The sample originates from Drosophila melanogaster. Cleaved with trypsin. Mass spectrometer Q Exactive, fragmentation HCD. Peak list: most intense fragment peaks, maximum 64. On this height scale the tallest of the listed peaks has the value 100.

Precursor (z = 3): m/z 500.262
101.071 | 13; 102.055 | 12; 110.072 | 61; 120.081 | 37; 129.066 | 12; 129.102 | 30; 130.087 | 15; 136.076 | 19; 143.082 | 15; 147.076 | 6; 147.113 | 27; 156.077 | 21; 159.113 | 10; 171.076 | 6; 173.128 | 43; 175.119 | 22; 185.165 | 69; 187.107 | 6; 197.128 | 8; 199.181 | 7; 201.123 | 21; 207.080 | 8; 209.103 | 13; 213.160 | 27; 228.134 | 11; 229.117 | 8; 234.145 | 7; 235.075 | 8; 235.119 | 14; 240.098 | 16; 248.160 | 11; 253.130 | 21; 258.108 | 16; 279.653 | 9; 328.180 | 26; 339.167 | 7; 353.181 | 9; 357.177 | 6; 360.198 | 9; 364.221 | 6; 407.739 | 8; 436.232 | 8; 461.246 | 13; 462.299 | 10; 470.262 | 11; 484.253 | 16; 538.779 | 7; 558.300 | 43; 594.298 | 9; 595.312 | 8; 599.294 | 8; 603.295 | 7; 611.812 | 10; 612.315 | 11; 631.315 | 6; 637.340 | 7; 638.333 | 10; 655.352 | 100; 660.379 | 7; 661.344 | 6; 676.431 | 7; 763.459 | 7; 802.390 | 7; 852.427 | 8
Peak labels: 175.119 -> y1 | 360.198 -> y3 | 461.246 -> y4 | 558.300 -> y5 | 279.653 -> y5^2 | 655.352 -> y6 | 328.180 -> y6^2 | 802.390 -> y7 | 213.160 -> b2 | 470.262 -> b4 | 637.340 -> y6-18 | 852.427 -> y8-64 | 185.165 -> a2 | 339.167 -> internal-VEQ-18 | 353.181 -> internal-PPTG | 357.177 -> internal-VEQ | 101.071 -> Imm-Q | 102.055 -> Imm-E
Potential peptides:
1. IVEQLNM(+15.99)PPTGQR | near certain, 99%
PTMs: oxidation on M7; Intensity explained: 39%; Cleavages seen: 8 of 12; Observed mass: 1497.764 Da; Residues whose order the peaks leave open: I1-V2, E3-Q4, L5-N6, G11-Q12